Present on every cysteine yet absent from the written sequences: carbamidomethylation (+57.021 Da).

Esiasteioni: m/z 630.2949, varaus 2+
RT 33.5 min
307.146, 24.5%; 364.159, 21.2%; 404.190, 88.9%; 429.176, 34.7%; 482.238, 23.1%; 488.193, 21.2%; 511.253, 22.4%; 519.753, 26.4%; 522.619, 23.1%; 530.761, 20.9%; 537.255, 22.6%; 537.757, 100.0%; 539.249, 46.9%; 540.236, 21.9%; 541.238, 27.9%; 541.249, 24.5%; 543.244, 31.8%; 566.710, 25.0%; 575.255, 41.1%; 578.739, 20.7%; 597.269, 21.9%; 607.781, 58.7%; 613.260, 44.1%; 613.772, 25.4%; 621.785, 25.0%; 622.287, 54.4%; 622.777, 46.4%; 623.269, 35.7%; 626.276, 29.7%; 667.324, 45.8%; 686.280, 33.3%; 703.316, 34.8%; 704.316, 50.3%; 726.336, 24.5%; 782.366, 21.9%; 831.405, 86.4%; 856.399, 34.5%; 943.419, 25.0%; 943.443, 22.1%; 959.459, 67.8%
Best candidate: WNQKQGNPCK, 99%
PTMs: only the fixed ones
Theoretical neutral mass: 1258.5877 Da
Matched intensity: 37%
Bonds covered: 7 of 9
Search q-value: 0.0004
Peptide ends: one end was not made by the enzyme
Peak assignments:
y2+: 307.146
y3+: 404.190
b3+: 429.176
y9++: 537.255
y5+: 575.255
prec-NH3++: 621.785
b5-H2O+: 667.324
y6-NH3+: 686.280
y6+: 703.316
y7+: 831.405
b7+: 856.399
y8+: 959.459

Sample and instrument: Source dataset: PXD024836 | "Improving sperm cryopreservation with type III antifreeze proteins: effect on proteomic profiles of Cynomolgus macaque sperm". Sample conditions: organism: Macaca fascicularis; material: sperm. The proteins had been digested by trypsin. Run on timsTOF Pro.